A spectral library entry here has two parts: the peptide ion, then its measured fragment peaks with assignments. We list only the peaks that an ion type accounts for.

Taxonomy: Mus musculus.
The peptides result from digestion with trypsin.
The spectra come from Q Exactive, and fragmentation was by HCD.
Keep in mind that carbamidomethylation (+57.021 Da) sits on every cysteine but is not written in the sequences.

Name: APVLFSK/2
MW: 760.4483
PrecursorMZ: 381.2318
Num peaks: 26
70.066 999 imm. P
72.081 680 imm. V
84.081 523 imm. K-NH3
86.097 602 imm. L/I
101.108 40 imm. K
120.081 280 imm. F
129.102 411 y1-H2O
130.086 163 y1-NH3
141.102 355 a2
147.112 290 y1
169.097 237 b2
169.133 477 internal PV-CO
185.165 58 internal VL-CO
197.128 235 internal PV
207.113 99 internal FS-CO
213.159 78 internal VL
216.134 58 y2-H2O
233.164 30 internal LF-CO
234.144 314 y2
235.107 37 internal FS
261.160 44 internal LF
310.211 106 internal PVL
345.713 347 y6^2+
494.297 319 y4
593.365 225 y5
690.417 44 y6
P(correct): 98%

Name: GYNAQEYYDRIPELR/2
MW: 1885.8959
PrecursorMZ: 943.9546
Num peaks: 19
136.075 106 imm. Y
158.092 85 y1-NH3
175.119 507 y1
193.097 190 a2
288.203 999 y2
335.133 137 b3
406.172 147 b4
497.271 110 y4-NH3
514.298 335 y4
612.822 73 y9^2+
627.382 180 y5
766.456 112 y6-NH3
783.481 210 y6
826.342 80 b7
1207.619 110 y9-NH3
1336.653 96 y10-NH3
1373.610 85 b11
1599.702 283 b13
1712.781 91 b14
P(correct): 99%

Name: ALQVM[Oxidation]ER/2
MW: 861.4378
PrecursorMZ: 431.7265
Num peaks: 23
72.081 89 imm. V
84.045 137 imm. E-H2O
86.097 841 imm. L/I
101.071 326 imm. Q
102.055 16 imm. E
112.087 24 imm. R-NH3
157.133 999 a2
158.092 20 y1-NH3
175.119 222 y1
185.128 205 b2
242.149 46 internal LQ
286.150 24 y2-H2O
304.162 87 y2
313.187 43 b3
330.660 214 y5-H2O^2+
387.198 88 y6-H2O^2+
451.197 130 y3
486.267 241 y4-CH4SO
550.265 260 y4
614.325 443 y5-CH4SO
660.309 25 y5-H2O
661.296 98 y5-NH3
678.324 251 y5
P(correct): 95%